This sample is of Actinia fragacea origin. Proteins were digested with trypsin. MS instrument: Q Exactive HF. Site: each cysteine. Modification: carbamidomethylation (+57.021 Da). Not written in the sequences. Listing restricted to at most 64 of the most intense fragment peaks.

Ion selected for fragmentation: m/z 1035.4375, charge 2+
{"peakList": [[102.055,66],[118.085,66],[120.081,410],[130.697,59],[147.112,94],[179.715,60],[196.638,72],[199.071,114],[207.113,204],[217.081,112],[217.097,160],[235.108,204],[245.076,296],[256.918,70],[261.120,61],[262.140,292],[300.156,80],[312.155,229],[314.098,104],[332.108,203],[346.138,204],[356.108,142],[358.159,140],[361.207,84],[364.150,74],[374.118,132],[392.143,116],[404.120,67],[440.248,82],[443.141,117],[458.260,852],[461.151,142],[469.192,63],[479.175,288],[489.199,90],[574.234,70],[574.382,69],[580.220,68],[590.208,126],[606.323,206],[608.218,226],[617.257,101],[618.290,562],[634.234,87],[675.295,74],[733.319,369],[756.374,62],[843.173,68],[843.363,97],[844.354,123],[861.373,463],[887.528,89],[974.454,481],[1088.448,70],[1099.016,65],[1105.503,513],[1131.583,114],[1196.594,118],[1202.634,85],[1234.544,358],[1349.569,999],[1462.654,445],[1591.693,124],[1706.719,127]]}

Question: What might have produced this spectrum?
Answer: FSEDEIDEMLQDCPVDK [99%]

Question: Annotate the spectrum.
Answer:
102.06 → Imm-E
120.08 → Imm-F
147.11 → y1
199.07 → int. SE-H2O
207.11 → a2
217.08 → int. SE
217.10 → b2-H2O
235.11 → b2
245.08 → int. ED
262.14 → y2
312.16 → int. PVD
314.10 → int. SED-H2O
332.11 → int. SED
346.14 → b3-H2O
356.11 → int. EDE-H2O
358.16 → int. DEI
361.21 → y3
364.15 → b3
374.12 → int. EDE
404.12 → int. QDC
440.25 → y4-H2O
458.26 → y4
461.15 → int. SEDE
479.18 → b4
489.20 → int. IDEM
580.22 → a5
590.21 → b5-H2O
608.22 → b5
618.29 → y5
733.32 → y6
843.36 → y7-H2O
844.35 → y7-NH3
861.37 → y7
974.45 → y8
1105.50 → y9
1234.54 → y10
1349.57 → y11
1462.65 → y12
1591.69 → y13
1706.72 → y14

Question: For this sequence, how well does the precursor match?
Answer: The theoretical m/z is 1035.4375, which gives an error of 0.0 ppm.

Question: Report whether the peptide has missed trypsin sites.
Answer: Missed cleavages: none.

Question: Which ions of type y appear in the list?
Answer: y1, y2, y3, y4, y5, y6, y7, y8, y9, y10, y11, y12, y13 and y14.

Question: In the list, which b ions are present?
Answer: b2, b3, b4 and b5.